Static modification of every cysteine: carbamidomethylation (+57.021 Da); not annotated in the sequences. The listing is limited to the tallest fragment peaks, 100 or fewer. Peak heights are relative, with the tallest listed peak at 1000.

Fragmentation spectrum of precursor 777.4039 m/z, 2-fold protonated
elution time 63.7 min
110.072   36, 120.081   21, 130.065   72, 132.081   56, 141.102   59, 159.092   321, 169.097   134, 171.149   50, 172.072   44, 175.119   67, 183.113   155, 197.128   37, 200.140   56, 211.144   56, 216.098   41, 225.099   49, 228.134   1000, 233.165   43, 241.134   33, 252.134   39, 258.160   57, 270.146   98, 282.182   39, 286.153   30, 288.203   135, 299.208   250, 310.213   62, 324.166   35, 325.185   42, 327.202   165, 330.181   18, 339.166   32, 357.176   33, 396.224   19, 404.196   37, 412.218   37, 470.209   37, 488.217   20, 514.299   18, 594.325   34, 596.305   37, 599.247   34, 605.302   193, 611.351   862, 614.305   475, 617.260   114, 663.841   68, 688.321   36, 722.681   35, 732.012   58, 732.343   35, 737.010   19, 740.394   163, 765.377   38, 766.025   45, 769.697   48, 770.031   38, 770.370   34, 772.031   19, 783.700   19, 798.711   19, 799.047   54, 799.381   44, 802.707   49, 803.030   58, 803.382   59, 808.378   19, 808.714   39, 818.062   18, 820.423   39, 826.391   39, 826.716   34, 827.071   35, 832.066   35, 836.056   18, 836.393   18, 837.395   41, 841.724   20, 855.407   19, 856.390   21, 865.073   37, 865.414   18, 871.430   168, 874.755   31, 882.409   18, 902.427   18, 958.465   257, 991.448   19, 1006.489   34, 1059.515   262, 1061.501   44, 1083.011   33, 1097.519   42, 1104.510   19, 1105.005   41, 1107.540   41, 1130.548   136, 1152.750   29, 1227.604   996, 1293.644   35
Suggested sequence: AGVVPATSMEPPELR
Conf.: near certain
Modifications: none
Formula: C67H112N18O22S
Monoisotopic mass: 1552.7919 Da
Precursor mass error: +0.8 ppm
Backbone bonds with an ion: 11 of 14
Stretches of unproven order: A1-V3, P12-E13
Annotated peaks: 141.102 is int(PA-CO), 169.097 is int(PA), 175.119 is y1, 197.128 is int(VP), 200.140 is a3, 228.134 is b3, 252.134 is int(PAT-H2O), 270.146 is int(PAT), 288.203 is y2, 299.208 is a4, 327.202 is b4, 357.176 is int(PATS), 488.217 is int(PATSM), 514.299 is y4, 594.325 is y5-NH3, 605.302 is y11-H2O++, 611.351 is y5, 614.305 is y11++, 617.260 is int(PATSME), 663.841 is y12++, 740.394 is y6, 871.430 is y7, 958.465 is y8, 1059.515 is y9, 1130.548 is y10, 1227.604 is y11

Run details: Sample origin: Homo sapiens. Fragmentation used: HCD.